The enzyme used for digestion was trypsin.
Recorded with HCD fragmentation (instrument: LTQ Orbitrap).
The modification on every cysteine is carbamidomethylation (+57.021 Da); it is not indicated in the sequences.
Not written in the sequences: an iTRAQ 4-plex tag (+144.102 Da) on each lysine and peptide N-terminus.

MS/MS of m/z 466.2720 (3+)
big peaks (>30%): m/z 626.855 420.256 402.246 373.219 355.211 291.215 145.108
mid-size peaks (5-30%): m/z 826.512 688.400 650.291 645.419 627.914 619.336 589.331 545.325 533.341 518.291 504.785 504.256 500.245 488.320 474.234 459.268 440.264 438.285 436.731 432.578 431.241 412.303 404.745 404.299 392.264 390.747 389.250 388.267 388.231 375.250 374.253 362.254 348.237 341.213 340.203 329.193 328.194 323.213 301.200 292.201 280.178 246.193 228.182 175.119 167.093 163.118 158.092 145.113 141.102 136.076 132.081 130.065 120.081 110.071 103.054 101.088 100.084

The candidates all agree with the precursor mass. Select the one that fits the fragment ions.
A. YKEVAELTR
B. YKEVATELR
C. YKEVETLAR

YKEVAELTR, listed as A.

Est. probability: 99%
Fragment assignments:
mz,ion
136.076,Imm-Y
145.108,cleaved tag
158.092,y1-NH3
175.119,y1
280.178,a1
355.211,b3++
389.250,y3
404.745,b4++
440.264,b5++
504.785,b6++
518.291,y4
545.325,y8++
589.331,y5
688.400,y6